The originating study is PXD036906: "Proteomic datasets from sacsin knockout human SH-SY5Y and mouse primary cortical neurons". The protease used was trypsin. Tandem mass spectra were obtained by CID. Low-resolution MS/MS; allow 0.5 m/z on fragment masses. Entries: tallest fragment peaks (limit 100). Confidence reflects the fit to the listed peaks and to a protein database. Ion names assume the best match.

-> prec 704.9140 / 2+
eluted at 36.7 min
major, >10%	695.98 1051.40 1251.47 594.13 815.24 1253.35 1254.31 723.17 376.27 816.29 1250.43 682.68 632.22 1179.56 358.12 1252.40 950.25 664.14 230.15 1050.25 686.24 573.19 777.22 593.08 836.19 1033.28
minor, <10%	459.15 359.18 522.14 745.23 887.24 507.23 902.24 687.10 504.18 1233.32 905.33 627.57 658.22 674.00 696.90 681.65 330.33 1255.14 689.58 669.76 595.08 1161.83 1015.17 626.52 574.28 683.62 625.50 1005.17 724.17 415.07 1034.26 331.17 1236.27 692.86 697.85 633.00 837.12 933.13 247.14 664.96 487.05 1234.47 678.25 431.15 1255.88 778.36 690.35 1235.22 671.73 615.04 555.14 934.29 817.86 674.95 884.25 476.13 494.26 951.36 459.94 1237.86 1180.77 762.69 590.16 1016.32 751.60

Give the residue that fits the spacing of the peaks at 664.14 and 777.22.
With a residue mass of 113.08, leucine or isoleucine (L/I) matches the gap of 113.08.

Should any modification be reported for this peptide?
Yes, as follows: a TMT 6/10/11-plex tag on the N-terminus and a TMT 6/10/11-plex tag on K8.

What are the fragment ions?
y1	376.27
y3	632.22
y4	745.23
y5	816.29
b2	522.14
b3	593.08
b4	664.14
b5	777.22
b6	905.33
b7	1033.28
y1-H2O	358.12
y6 or b6-H2O	887.24
precursor-H2O++	695.98
b4 isotope	664.96
b5 isotope	778.36
b7 isotope	1034.26

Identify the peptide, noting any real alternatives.
1. [TMT6plex]-EYAAIQQK[TMT6plex] [99%]

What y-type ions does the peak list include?
y1, y3, y4 and y5.